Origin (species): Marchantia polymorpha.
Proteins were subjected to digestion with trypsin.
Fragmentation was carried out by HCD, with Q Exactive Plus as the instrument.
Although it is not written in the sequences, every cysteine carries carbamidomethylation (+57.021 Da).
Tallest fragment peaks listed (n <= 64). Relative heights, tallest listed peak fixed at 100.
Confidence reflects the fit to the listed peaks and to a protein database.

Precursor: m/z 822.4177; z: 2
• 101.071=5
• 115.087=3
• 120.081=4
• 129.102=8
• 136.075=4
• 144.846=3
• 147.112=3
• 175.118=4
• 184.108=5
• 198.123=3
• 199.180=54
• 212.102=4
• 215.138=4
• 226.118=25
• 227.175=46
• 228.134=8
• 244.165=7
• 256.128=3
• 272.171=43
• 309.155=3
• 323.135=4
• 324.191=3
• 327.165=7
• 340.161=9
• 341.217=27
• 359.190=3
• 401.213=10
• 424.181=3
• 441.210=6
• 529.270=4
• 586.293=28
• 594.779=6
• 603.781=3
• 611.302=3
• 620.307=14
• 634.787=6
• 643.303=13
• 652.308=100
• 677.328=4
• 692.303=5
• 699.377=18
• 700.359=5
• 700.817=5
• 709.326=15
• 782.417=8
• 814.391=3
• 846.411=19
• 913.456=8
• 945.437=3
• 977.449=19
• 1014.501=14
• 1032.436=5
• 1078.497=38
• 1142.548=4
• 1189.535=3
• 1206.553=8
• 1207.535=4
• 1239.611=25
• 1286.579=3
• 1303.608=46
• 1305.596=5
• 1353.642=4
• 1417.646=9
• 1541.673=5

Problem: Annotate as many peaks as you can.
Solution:
  175.118 y1 +R
  272.171 y2 +P
  401.213 y3 +E
  529.270 y4 +Q
  586.293 y5 +G
  699.377 y6 +L
  846.411 y7 +M(+15.99)
  977.449 y8 +M
  1078.497 y9 +T
  1206.553 y10 +Q
  603.781 y10^2
  1303.608 y11 +P
  652.308 y11^2
  1417.646 y12 +N
  709.326 y12^2
  227.175 b2 +LI
  341.217 b3 +N
  782.417 y7-CH4SO
  913.456 y8-CH4SO
  1014.501 y9-CH4SO
  1189.535 y10-NH3
  594.779 y10-H2O^2
  1239.611 y11-CH4SO
  1286.579 y11-NH3
  620.307 y11-CH4SO^2
  643.303 y11-H2O^2
  677.328 y12-CH4SO^2
  700.817 y12-NH3^2
  324.191 b3-NH3
  199.180 a2
  184.108 int(NP-CO)
  198.123 int(PQ-CO)
  212.102 int(NP)
  226.118 int(PQ)
  228.134 int(IN)
  309.155 int(PQT-H2O)
  327.165 int(PQT)
  340.161 int(NPQ)
  441.210 int(NPQT)
  101.071 Imm-Q

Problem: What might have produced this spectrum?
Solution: LINPQTMM(+15.99)LGQEPR 99%

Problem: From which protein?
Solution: MPN domain-containing protein (AXG93_4142s1060, A0A176WMZ9), residues 238 to 251 (not unique: other genes encoding it, 2).

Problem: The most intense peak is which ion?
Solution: Peak m/z 652.308 -> y11^2: the last 11 residues (PQTMMLGQEPR), charge 2+.

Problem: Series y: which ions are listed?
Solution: y1, y2, y3, y4, y5, y6, y7, y8, y9, y10, y11 and y12.